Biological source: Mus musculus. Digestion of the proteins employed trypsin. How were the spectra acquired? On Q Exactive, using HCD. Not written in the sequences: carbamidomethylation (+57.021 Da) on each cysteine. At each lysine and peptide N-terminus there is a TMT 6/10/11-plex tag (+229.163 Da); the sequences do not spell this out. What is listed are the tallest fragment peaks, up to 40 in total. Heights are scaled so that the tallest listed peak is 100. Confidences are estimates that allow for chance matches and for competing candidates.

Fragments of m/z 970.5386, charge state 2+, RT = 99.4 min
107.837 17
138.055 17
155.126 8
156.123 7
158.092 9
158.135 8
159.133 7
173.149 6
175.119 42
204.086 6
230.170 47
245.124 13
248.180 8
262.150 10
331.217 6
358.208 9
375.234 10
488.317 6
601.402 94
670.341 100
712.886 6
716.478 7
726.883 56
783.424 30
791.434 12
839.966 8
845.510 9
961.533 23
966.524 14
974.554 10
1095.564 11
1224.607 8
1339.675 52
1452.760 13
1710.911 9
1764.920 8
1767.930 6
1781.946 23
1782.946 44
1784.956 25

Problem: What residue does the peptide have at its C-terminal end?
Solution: Arginine, R.

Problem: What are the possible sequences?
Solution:
  EKEESYDLILSR [high]

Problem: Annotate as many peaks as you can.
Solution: 670.341: b7++, 601.402: y5, 726.883: b8++, 1339.675: b7, 230.170: cleaved tag, 175.119: y1, 783.424: b9++, 961.533: prec-H2O++, 966.524: y8, 1452.760: b8, 245.124: y2-NH3, 791.434: y11++, 1095.564: y9, 974.554: b4, 375.234: y3, 262.150: y2, 358.208: y3-NH3, 158.092: y1-NH3, 845.510: b3, 839.966: b10++, 1224.607: y10, 488.317: y4, 331.217: a1